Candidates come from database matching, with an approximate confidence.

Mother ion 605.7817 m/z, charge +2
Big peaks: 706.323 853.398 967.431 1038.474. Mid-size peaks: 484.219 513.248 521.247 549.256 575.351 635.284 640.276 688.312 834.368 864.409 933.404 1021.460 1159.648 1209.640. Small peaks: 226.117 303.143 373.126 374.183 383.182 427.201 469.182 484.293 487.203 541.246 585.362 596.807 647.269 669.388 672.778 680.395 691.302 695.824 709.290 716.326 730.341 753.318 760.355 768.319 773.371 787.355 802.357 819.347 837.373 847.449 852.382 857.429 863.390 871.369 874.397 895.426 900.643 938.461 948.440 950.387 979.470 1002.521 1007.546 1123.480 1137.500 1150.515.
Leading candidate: ATANFANFAHF (99%)
Modified residues: none; Chemical formula: C57H75N15O15; Calculated mass: 1209.5567 Da; Mass error: -6.5 ppm; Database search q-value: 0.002; Organism: Homo sapiens; Precursor neutral mass: 1209.549 Da; Order not fixed by the main ion series: A1-T2, H10-F11
Identified fragments: 303.143 (y2 +HF) | 374.183 (y3 +A) | 521.247 (y4 +F) | 635.284 (y5 +N) | 706.323 (y6 +A) | 853.398 (y7 +F) | 427.201 (y7^2) | 967.431 (y8 +N) | 484.219 (y8^2) | 1038.474 (y9 +A) | 837.373 (b8) | 950.387 (y8-17) | 1021.460 (y9-17) | 226.117 (b3-18)

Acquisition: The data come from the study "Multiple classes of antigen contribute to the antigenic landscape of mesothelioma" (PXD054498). Derived from Homo sapiens. The sample: material: pleural effusion cells; clinical group: epithelioid malignant pleural mesothelioma; extract: HLA class I peptides (W6/32 immunoprecipitation). The experiment did not involve protease digestion of the sample. What were the spectra measured on? Bruker Daltonics timsTOF series.